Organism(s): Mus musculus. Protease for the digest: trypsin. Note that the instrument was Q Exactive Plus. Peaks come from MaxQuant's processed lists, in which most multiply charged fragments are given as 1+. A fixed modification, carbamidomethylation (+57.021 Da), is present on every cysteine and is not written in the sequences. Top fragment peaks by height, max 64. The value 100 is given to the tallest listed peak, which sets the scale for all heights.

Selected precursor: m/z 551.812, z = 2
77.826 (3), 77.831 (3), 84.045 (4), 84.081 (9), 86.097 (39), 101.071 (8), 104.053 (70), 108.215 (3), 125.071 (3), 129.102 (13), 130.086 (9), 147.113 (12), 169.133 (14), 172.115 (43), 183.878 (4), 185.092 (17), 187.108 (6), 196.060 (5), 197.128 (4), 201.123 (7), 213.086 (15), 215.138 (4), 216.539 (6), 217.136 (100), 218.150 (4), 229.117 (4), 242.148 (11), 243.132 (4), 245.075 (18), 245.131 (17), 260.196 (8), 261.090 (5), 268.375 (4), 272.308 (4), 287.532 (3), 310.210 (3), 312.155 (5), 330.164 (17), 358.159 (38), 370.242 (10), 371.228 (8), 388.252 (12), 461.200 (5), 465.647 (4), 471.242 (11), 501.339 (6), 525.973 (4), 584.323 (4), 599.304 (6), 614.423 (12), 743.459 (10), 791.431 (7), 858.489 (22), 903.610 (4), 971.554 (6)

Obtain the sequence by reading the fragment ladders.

The precursor ion (m/z 551.812, charge 2+) has a neutral mass of 1101.609 Da.

In the y series, reading runs from the C-terminus and begins at water plus a proton (19.018):
y1 147.113: +128.095 = K
y2 260.196: +113.083 = L/I
y3 388.252: +128.056 = Q
y4 501.339: +113.087 = L/I
y5 614.423: +113.084 = L/I
y6 743.459: +129.036 = E
y7 858.489: +115.030 = D
MH+ - last y ion: 244.13 = a gap (could be F + P, or L/I + M, in either order)

That gives {244.13}DELLQLK; these steps do not settle the rest. L stands for leucine or isoleucine, which have the same mass.

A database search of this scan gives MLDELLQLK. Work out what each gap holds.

The gap of 244.13 is ML, calculated 244.125.
Total: 1101.610 Da calculated, 1101.609 Da from the precursor.

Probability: 0.99
Annotation:
84.05 → Imm-E-18
84.08 → Imm-K-17
86.10 → Imm-L/I
101.07 → Imm-Q
104.05 → Imm-M
129.10 → y1-18
130.09 → y1-17
147.11 → y1
201.12 → int(LD-28)
215.14 → int(EL-28)
217.14 → a2
229.12 → int(LD)
242.15 → int(LQ)
243.13 → int(EL)
245.08 → int(DE)
245.13 → b2
260.20 → y2
358.16 → int(LDE)
370.24 → y3-18
371.23 → y3-17
388.25 → y3
471.24 → int(LDEL)
501.34 → y4
614.42 → y5
743.46 → y6
858.49 → y7